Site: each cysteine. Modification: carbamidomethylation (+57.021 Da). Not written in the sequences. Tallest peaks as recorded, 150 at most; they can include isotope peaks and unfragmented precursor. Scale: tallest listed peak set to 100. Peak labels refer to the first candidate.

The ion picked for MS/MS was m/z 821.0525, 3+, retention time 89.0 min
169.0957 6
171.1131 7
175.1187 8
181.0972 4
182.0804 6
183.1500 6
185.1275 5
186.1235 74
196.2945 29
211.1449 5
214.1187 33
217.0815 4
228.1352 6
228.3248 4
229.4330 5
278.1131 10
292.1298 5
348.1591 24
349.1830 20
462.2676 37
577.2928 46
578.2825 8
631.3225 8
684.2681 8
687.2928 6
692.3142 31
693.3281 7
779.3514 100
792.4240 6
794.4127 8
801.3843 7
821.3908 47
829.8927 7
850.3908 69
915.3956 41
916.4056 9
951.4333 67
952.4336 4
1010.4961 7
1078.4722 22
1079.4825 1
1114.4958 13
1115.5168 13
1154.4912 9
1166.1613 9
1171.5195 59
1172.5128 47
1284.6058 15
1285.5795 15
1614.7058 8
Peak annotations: 175.1187 = y1 +R; 349.1830 = y3 +SS; 462.2676 = y4 +I; 577.2928 = y5 +D; 692.3142 = y6 +N(deam); 779.3514 = y7 +S; 850.3908 = y8 +A; 951.4333 = y9 +T; 1114.4958 = y10 +Y; 1171.5195 = y11 +G; 1284.6058 = y12 +L; 214.1187 = b2 +NV; 687.2928 = b7; 915.3956 = b9 +LD; 1078.4722 = b10 +Y; 1154.4912 = y11-17; 1115.5168 = y21-18^2+; 186.1235 = a2; 171.1131 = internal-LG; 185.1275 = internal-AL; 217.0815 = internal-SE; 916.4056 = b9 M+1; 952.4336 = y9 M+1; 1079.4825 = b10 M+1; 1172.5128 = y11 M+1
Shortlist: {"NVSEADALDYVLGYTASN(deam)DISSR": "almost certain"}
Precursor mass error: +2.6 ppm
Share of listed intensity explained: 74%
Source protein: Fumarylacetoacetase-like C-terminal domain-containing protein (SMACR_01852, A0A8S9A0D3)
Organism: Sordaria macrospora
Precursor neutral mass: 2460.136 Da

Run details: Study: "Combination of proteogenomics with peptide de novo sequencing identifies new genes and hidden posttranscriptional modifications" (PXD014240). The biological source of the sample is Sordaria macrospora. Experimental condition: strain: R19027 (wild type); genotype: wild type; genome: PRJNA391581; material: mycelium; time: 7 days; medium: BMM liquid medium; method: trypsin digestion, pH 8. The proteins underwent trypsin digestion.